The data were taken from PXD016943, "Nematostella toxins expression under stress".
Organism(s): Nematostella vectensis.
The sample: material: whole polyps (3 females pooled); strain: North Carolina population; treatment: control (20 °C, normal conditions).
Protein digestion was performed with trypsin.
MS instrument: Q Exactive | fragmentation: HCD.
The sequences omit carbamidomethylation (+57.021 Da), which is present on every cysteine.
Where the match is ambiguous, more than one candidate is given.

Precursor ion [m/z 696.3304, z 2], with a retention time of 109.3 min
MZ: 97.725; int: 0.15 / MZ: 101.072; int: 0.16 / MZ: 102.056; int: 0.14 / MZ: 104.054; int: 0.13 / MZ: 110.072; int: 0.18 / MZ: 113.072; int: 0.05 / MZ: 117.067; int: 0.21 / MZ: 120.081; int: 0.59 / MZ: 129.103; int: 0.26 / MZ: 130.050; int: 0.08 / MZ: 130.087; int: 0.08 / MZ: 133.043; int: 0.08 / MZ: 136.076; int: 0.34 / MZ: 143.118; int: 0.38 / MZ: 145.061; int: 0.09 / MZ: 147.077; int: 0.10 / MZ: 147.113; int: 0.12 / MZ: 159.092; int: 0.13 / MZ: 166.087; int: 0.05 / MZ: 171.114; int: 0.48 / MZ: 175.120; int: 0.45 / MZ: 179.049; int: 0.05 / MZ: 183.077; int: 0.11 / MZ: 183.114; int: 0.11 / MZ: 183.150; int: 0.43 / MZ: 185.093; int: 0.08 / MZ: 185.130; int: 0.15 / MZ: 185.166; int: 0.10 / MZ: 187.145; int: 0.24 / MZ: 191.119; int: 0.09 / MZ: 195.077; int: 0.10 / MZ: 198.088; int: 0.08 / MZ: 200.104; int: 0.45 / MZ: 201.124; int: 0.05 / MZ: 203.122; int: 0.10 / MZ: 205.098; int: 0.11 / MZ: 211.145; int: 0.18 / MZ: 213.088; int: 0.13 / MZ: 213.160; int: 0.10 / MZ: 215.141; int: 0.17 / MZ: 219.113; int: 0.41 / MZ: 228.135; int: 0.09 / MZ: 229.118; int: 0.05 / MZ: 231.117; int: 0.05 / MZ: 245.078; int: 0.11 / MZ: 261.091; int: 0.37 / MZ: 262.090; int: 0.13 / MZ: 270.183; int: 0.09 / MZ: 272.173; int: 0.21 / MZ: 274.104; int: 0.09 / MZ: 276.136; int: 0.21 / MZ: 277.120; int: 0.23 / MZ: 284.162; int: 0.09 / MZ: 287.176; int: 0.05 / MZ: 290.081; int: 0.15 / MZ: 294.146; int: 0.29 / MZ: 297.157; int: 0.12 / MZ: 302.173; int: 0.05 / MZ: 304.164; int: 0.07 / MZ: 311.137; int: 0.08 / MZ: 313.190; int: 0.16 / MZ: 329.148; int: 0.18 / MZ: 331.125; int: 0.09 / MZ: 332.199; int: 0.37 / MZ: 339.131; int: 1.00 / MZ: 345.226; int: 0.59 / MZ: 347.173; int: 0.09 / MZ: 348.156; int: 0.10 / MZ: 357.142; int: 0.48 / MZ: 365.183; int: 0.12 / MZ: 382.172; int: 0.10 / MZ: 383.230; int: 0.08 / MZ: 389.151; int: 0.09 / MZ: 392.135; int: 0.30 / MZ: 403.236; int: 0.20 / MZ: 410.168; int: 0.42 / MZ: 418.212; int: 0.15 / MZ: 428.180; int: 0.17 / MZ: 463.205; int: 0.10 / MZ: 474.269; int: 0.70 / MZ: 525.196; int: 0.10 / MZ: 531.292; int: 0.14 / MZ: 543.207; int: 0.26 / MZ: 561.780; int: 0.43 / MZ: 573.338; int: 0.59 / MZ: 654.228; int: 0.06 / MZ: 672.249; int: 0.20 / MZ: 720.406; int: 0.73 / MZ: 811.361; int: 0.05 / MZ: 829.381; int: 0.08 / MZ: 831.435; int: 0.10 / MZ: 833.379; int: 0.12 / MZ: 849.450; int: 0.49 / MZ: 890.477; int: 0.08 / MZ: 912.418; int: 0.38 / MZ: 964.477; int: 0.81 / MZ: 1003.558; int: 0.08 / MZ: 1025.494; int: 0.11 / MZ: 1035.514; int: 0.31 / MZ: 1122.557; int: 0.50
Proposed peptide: [Gln->pyro-Glu]-QTGSADEFVEGLR (near certain)
PTMs: cyclisation to pyroglutamate on the N-terminus
Chemical formula: C59H90N16O23
Monoisotopic mass: 1390.6365 Da
Error: +7.0 ppm
Explained intensity: 55%
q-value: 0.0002
From protein: EF-hand domain-containing protein (NEMVEDRAFT_v1g177611, A7RGK2)
Organism: Nematostella vectensis
Identified fragments: 101.072 is Q immonium; 102.056 is E immonium; 117.067 is int(GS-CO); 120.081 is F immonium; 143.118 is int(GL-CO); 145.061 is int(GS); 171.114 is int(GL); 175.120 is y1; 185.093 is a2; 195.077 is b2-H2O; 201.124 is int(VE-CO); 213.088 is b2; 229.118 is int(VE); 245.078 is int(DE); 274.104 is int(SAD); 277.120 is int(EF); 329.148 is a4; 331.125 is int(GSAD); 339.131 is b4-H2O; 345.226 is y3; 357.142 is b4; 410.168 is b5-H2O; 428.180 is b5; 474.269 is y4; 525.196 is b6-H2O; 543.207 is b6; 561.780 is y10(2+); 573.338 is y5; 672.249 is b7; 720.406 is y6; 831.435 is y7-H2O; 849.450 is y7; 964.477 is y8; 1035.514 is y9; 1122.557 is y10